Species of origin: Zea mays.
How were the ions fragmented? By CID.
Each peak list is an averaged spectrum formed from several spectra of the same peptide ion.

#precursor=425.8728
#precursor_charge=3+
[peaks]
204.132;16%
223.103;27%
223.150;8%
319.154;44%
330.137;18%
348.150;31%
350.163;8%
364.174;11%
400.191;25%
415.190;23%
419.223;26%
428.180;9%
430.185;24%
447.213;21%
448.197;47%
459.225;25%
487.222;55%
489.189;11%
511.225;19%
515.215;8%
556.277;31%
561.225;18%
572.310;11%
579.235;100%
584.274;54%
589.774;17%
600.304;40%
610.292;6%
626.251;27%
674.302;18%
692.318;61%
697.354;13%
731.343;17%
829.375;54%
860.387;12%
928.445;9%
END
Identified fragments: y2 +GK at 204.132 | y3 +N[Deamidated] at 319.154 | y4 +E at 448.197 | y5 +M at 579.235 | y6 +I at 692.318 | y7 +H at 829.375 | y7^2 at 415.190 | y8 +V at 928.445 | y10^2 +SY at 589.774 | b3 +PSY at 348.150 | b4 +V at 447.213 | b5 +H at 584.274 | b6 +I at 697.354 | y4-H2O at 430.185 | y5-H2O at 561.225 | y6-H2O at 674.302 | b3-H2O at 330.137 | a4 at 419.223 | a5 at 556.277 | int(SYV) at 350.163 | int(YVH) at 400.191 | int(SYVH) at 487.222 | int(IMEN[Deamidated]) at 489.189 | int(HIME) at 511.225
First choice: PSYVHIMEN[Deamidated]GK, probability 99%
Mods: deamidation on N9
Calculated monoisotopic mass: 1274.5965 Da
Bonds covered: 8 of 10